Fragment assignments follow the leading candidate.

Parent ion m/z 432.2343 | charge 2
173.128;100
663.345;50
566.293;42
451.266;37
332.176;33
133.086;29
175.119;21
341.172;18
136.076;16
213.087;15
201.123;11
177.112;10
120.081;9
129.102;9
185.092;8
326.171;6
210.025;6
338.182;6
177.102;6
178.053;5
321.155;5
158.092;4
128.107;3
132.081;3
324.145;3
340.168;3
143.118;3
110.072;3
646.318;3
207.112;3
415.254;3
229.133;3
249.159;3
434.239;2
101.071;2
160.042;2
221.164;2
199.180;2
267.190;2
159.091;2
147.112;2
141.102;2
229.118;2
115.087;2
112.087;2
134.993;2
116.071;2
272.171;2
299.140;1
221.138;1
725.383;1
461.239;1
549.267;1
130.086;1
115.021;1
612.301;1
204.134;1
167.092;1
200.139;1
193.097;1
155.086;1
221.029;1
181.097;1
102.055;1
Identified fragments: 112.087 is immonium R-NH3, 136.076 is immonium Y, 158.092 is y1-NH3, 173.128 is a2, 175.119 is y1, 185.092 is PD-CO internal, 201.123 is b2, 213.087 is PD internal, 229.118 is DL internal, 321.155 is y2-NH3, 326.171 is LPD internal, 332.176 is y5++, 338.182 is y2, 434.239 is y3-NH3, 451.266 is y3, 549.267 is y4-NH3, 566.293 is y4, 646.318 is y5-NH3, 663.345 is y5
Top hit: SLPDLYR 95%
Modified residues: none
Molecular formula: C39H62N10O12
Precursor error: -0.9 ppm
Matched intensity: 69%
Backbone bonds with an ion: 5 of 6
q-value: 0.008

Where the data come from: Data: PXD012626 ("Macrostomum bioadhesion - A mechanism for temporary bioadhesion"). Sample origin: Macrostomum lignano. Sample details: strain: DV1; material: adhesive footprints. Proteins were proteolysed with trypsin. Note that the data were acquired on Q Exactive with HCD fragmentation.